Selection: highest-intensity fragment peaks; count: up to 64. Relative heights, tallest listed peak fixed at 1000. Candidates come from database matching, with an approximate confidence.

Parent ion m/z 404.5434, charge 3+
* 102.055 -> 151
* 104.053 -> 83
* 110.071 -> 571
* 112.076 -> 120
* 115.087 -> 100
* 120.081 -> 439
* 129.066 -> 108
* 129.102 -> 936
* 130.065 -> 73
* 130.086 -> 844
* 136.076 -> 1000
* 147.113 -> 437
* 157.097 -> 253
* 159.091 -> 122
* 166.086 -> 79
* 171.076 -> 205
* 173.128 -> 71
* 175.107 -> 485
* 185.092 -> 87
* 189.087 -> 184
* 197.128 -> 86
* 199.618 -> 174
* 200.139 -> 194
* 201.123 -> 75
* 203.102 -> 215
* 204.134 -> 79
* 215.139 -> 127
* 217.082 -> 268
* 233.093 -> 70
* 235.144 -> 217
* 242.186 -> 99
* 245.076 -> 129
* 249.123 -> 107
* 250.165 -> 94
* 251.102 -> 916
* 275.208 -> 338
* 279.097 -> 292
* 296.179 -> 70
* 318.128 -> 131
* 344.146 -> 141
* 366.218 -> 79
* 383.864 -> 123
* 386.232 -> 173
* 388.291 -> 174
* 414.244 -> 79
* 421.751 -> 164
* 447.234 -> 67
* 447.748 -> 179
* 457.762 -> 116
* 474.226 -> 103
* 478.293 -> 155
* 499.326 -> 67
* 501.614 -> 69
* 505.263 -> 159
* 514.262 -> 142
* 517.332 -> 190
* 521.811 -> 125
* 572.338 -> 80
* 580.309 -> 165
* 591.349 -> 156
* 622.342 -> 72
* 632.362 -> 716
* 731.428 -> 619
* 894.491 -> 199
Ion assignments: y1 = 147.113; y2 = 275.208; y3 = 388.291; y4 = 517.332; y5 = 632.362; y6 = 731.428; y6++ = 366.218; y7 = 894.491; y7++ = 447.748; y8++ = 505.263; b2 = 203.102; b3 = 318.128; y1-H2O = 129.102; y1-NH3 = 130.086; y4-H2O = 499.326; y4-H2O++ = 250.165; b2-H2O = 185.092; a2 = 175.107; int. TD-CO = 189.087; int. TD = 217.082; int. IK = 242.186; int. DE = 245.076; int. DY-CO = 251.102; int. DY = 279.097; int. VDE = 344.146; Imm-E = 102.055; Imm-Y = 136.076
Top hit: TTDYVDEIKK, 99%
Modifications: none
Calculated mass: 1210.6081 Da
Error: +0.2 ppm
Intensity explained: 64%
Bonds covered: 8 of 9
Protein: Synaptic vesicle membrane protein VAT-1 homolog (VAT1, Q99536)
Protein positions: 242-251
Protein's organism: Homo sapiens

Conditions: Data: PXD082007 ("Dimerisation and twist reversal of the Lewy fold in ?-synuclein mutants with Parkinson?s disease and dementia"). Material from Homo sapiens was analysed. Conditions of this sample: material: brain; extract: sarkosyl-insoluble fraction; method: label-free LC-MS/MS, Q Exactive Plus. Cleavage enzyme: trypsin. Method used for fragmentation: HCD.